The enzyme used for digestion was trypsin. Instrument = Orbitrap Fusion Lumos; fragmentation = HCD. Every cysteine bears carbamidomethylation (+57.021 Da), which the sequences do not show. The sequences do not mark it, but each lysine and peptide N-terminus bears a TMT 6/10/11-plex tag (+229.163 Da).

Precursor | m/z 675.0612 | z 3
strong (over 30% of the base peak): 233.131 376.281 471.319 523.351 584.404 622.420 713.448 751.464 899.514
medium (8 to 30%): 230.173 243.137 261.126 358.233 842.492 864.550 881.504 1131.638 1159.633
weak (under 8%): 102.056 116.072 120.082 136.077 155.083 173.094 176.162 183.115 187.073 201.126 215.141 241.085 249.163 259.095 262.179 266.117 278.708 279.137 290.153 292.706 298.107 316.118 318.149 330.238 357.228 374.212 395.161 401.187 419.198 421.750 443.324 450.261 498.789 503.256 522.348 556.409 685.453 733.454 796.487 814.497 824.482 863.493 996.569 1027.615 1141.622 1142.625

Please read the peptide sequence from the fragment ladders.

The precursor at m/z 675.0612, charge 3+, has a neutral mass of 2022.162 Da.

Starting from water plus a proton (19.018), the y series reads from the C-terminus:
y1 376.281: +357.263 = K(+229.16)
y2 523.351: +147.070 = F
y3 622.420: +99.069 = V
y4 751.464: +129.044 = E
y5 864.550: +113.086 = L/I
y6 1027.615: +163.065 = Y
MH+ - last y ion: 995.55 = a gap, left open

b series (read from the N-terminus; start 1.007, a proton):
b1 358.233: +357.226 = Q with the terminal +229.16
b2 471.319: +113.086 = L/I
b3 584.404: +113.085 = L/I
b4 713.448: +129.044 = E
b5 842.492: +129.044 = E
b6 899.514: +57.022 = G
b7 996.569: +97.055 = P
b8 1159.633: +163.064 = Y

QIIEEGPYLEVFK matches; calculated mass 2022.144 Da. The mass differences alone cannot distinguish L from I.

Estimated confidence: 99%
Interpreted peaks: y1 +K (376.28); y2 +F (523.35); y2++ (262.18); y3 +V (622.42); y4 +E (751.46); y5 +L (864.55); y6 +Y (1027.62); b1 +Q (358.23); b2 +I (471.32); b3 +I (584.40); b4 +E (713.45); b5 +E (842.49); b6 +G (899.51); b7 +P (996.57); b8 +Y (1159.63); y4-H2O (733.45); b5-H2O (824.48); b6-H2O (881.50); b8-H2O (1141.62); a1 (330.24); a2 (443.32); a3 (556.41); a4 (685.45); a5 (814.50); a8 (1131.64); GP internal (155.08); EG internal (187.07); IE-CO internal (215.14); PY-CO internal (233.13); EE-H2O internal (241.09); IE internal (243.14); EE internal (259.10); PY internal (261.13); EEG-H2O internal (298.11); EEG internal (316.12); GPY internal (318.15); PYL internal (374.21); PYLE internal (503.26); imm. E (102.06); imm. F (120.08); imm. Y (136.08); intact tag (230.17); b8-H2O isotope (1142.63)